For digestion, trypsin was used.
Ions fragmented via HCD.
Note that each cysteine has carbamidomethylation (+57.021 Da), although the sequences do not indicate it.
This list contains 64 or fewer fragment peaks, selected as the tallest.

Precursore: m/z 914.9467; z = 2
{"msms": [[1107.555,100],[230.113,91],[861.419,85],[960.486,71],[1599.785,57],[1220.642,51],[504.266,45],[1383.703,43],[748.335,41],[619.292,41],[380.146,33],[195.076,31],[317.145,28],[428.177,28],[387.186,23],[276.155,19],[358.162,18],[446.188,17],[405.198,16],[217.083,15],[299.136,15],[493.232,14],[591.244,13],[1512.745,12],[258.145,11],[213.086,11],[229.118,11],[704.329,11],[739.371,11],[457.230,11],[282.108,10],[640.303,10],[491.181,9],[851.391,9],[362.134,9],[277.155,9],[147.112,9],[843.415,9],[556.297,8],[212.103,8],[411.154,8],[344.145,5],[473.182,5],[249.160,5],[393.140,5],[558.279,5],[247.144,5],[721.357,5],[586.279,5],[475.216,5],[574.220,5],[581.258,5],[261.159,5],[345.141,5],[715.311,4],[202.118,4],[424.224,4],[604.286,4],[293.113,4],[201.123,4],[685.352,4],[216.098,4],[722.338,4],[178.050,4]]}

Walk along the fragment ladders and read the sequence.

The precursor at m/z 914.9467 with charge 2+ has a neutral mass of 1827.879 Da.

Take water plus a proton (19.018) as the start and read the y series from the C-terminus:
y1 147.112: +128.094 = K
y2 276.155: +129.043 = E
y3 405.198: +129.043 = E
y4 504.266: +99.068 = V
y5 619.292: +115.026 = D
y6 748.335: +129.043 = E
y7 861.419: +113.084 = L/I
y8 960.486: +99.067 = V
y9 1107.555: +147.069 = F
y10 1220.642: +113.087 = L/I
y11 1383.703: +163.061 = Y
y12 1512.745: +129.042 = E
y13 1599.785: +87.040 = S
Mass difference, last y ion to MH+: 229.10 = a gap that may be Q + T (this step gives no order)

We read the b series from the N-terminus, starting from a proton (1.007):
b2 230.113: +229.106 = a gap that may be Q + T (this step gives no order)
b3 317.145: +87.032 = S
b4 446.188: +129.043 = E
b6 722.338: +276.150 = a gap that may be L/I + Y (this step gives no order)

From these steps alone: <229.106>SEYLFVLEDVEEK. L stands for leucine or isoleucine, which have the same mass.

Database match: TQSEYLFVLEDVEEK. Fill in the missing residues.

Gap 229.106 -> TQ (229.106)
The whole peptide comes to 1827.878 Da, against 1827.879 measured.

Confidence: 99%
Labelled peaks: {"147.11": "y1", "201.12": "VE-CO internal", "202.12": "a2", "212.10": "b2-H2O", "213.09": "b2-NH3", "216.10": "QS internal", "217.08": "SE internal", "229.12": "VE internal", "230.11": "b2", "247.14": "FV internal", "249.16": "YL-CO internal", "258.15": "y2-H2O", "261.16": "LF internal", "276.16": "y2", "277.16": "YL internal", "293.11": "EY internal", "299.14": "b3-H2O", "317.15": "b3", "344.15": "EDV internal", "345.14": "QSE internal", "358.16": "LED internal", "362.13": "SEY-H2O internal", "380.15": "SEY internal", "387.19": "y3-H2O", "405.20": "y3", "424.22": "YLF internal", "428.18": "b4-H2O", "446.19": "b4", "457.23": "VLED internal", "493.23": "SEYL internal", "504.27": "y4", "591.24": "b5-H2O", "619.29": "y5", "704.33": "b6-H2O", "722.34": "b6", "748.34": "y6", "843.42": "y7-H2O", "851.39": "b7-H2O", "861.42": "y7", "960.49": "y8", "1107.56": "y9", "1220.64": "y10", "1383.70": "y11", "1512.75": "y12", "1599.79": "y13"}